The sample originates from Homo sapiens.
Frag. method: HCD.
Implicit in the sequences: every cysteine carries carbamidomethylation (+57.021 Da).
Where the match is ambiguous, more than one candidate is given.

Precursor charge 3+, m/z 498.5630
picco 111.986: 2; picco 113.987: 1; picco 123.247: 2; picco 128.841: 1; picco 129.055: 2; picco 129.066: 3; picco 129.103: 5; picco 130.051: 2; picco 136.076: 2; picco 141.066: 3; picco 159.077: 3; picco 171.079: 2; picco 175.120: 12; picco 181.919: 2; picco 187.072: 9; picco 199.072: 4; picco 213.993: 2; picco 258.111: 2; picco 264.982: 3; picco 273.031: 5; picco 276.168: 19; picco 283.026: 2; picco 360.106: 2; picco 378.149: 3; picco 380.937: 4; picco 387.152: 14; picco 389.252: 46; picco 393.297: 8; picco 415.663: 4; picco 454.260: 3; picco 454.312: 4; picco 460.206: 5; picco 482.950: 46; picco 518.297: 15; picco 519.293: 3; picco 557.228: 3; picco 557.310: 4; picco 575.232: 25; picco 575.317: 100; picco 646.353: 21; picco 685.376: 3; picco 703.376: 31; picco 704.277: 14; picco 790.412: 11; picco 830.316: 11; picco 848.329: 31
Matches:
  KSEDDESGAGELTR [99%]
Formula: C58H96N18O28; Monoisotopic mass: 1492.6641 Da; Matched intensity: 77%; Bond coverage: 10 of 13; Protein: DNA replication licensing factor MCM7 (MCM7, P33993); Organism: Homo sapiens; Order not shown by the fragments: K1-D4
Fragment matches:
| m/z | ion |
|---|---|
| 129.066 | int GA |
| 159.077 | int GE-CO |
| 175.120 | y_1 |
| 187.072 | int GE |
| 258.111 | int AGE |
| 276.168 | y_2 |
| 360.106 | int EDD |
| 387.152 | b_7-H2O++ |
| 389.252 | y_3 |
| 415.663 | b_8-H2O++ |
| 460.206 | b_4 |
| 518.297 | y_4 |
| 557.228 | b_5-H2O |
| 557.310 | y_5-H2O |
| 575.232 | b_5 |
| 575.317 | y_5 |
| 646.353 | y_6 |
| 703.376 | y_7 |
| 704.277 | b_6 |
| 790.412 | y_8 |
| 830.316 | b_8-H2O |
| 848.329 | b_8 |